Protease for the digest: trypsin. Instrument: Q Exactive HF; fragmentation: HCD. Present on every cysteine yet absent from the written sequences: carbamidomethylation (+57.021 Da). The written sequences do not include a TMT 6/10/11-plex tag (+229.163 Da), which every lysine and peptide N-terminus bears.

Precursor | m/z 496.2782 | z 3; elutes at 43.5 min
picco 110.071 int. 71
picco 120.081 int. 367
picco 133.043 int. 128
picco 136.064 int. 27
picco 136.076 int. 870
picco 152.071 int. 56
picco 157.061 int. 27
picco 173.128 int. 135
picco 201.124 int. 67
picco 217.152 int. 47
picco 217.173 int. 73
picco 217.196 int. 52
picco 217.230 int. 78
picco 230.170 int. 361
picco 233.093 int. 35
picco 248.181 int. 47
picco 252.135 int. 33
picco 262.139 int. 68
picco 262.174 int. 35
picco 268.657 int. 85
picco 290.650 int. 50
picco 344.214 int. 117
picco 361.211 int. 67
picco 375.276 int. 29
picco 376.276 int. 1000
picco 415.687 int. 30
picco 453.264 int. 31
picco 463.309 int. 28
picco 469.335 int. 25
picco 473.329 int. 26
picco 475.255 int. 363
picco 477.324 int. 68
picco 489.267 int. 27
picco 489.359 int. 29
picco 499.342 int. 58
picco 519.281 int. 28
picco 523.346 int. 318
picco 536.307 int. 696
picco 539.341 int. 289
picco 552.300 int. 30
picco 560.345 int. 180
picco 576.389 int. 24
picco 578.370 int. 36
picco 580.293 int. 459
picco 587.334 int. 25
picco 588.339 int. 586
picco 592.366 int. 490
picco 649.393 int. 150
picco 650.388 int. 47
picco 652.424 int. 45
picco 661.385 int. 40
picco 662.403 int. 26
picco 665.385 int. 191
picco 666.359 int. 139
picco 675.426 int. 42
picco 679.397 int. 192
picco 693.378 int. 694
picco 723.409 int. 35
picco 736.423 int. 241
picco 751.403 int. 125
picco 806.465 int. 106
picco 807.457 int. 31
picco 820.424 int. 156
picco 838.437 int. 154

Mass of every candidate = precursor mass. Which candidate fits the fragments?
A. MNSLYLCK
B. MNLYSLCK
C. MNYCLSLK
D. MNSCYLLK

Select B (MNLYSLCK).

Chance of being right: 0.99
Annotation: 376.276 (y1), 136.076 (imm Y), 536.307 (y2), 588.339 (b3), 475.255 (b2), 230.170 (cleaved tag), 736.423 (y4), 560.345 (a3), 820.424 (b5-H2O), 838.437 (b5), 649.393 (y3), 173.128 (internal SL-CO), 133.043 (imm C(cam)), 751.403 (b4), 268.657 (y2(2+)), 201.124 (internal SL), 361.211 (b1), 723.409 (a4), 519.281 (y2-NH3)